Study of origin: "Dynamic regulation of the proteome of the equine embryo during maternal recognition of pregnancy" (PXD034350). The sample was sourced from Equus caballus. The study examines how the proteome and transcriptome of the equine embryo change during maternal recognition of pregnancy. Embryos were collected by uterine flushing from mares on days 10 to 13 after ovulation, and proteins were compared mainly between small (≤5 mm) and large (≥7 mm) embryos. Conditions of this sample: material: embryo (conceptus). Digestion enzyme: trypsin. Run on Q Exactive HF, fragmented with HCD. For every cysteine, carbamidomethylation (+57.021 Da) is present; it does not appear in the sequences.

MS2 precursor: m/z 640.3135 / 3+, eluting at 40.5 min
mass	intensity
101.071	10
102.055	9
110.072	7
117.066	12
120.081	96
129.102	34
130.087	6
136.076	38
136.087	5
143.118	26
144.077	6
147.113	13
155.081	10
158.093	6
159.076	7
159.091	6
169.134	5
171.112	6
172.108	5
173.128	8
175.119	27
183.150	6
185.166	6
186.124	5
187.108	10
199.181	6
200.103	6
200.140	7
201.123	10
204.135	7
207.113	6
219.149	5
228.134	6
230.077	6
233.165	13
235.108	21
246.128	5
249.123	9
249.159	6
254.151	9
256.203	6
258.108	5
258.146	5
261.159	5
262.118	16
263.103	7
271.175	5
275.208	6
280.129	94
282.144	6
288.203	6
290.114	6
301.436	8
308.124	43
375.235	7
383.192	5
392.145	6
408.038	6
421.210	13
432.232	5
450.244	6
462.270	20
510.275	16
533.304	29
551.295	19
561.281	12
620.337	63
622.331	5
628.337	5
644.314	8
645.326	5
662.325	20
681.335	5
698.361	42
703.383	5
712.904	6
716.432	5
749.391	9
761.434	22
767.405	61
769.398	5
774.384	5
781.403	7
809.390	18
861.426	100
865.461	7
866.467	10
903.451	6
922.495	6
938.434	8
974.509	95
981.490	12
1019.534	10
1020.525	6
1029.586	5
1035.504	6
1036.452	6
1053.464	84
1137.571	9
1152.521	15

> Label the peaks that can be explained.
175.119 [y1 +R], 288.203 [y2 +L], 375.235 [y3 +S], 462.270 [y4 +S], 533.304 [y5 +A], 620.337 [y6 +S], 767.405 [y7 +F], 866.467 [y8 +V], 981.490 [y9 +D], 432.232 [b3 +RFQ], 561.281 [b4 +E], 662.325 [b5 +T], 809.390 [b6 +F], 938.434 [b7 +E], 1053.464 [b8 +D], 1152.521 [b9 +V], 158.093 [y1-NH3], 271.175 [y2-NH3], 258.146 [y5-H2O(2+)], 749.391 [y7-H2O], 144.077 [b2-NH3(2+)], 644.314 [b5-H2O], 781.403 [a6], 392.145 [internal-FED], 101.071 [imm Q], 102.055 [imm E], 120.081 [imm F]

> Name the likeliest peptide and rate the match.
RFQETFEDVFSASSLR
Certainty: 99%

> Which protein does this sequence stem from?
Tartrate-resistant acid phosphatase type 5 (ACP5, F6WFF6), residues 85 to 100.

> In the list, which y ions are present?
y1, y2, y3, y4, y5, y6, y7, y8 and y9.

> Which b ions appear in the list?
b3, b4, b5, b6, b7, b8 and b9.

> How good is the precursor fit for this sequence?
The calculated m/z comes out at 640.3146, for an error of -1.8 ppm.